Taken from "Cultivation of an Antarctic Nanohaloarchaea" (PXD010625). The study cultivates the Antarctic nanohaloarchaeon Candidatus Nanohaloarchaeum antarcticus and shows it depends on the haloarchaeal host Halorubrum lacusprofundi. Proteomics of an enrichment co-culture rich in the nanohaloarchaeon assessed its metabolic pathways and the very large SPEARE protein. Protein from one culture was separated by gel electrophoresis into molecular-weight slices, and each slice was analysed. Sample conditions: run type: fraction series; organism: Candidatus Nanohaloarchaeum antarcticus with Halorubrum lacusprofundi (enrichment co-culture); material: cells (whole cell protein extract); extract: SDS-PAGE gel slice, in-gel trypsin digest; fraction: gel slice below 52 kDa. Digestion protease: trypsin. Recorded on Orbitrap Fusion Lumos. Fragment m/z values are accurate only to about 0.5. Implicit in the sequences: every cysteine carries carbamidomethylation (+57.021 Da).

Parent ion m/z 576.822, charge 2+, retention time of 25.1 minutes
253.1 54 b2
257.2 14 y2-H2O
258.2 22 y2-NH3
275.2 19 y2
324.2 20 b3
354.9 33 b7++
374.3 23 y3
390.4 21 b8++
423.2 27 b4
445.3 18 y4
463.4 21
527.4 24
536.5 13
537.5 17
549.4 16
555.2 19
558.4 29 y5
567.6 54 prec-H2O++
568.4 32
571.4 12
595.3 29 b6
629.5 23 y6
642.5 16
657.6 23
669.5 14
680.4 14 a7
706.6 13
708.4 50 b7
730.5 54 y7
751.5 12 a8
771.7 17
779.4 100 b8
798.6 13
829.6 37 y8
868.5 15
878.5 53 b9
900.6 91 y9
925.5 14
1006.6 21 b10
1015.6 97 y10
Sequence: HDAVTALAVQK (99%)
Mods: none
Molecular formula: C50H85N15O16
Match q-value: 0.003
Observed mass: 1151.629 Da
Termini: one end was not made by the enzyme
Order taken from the database: none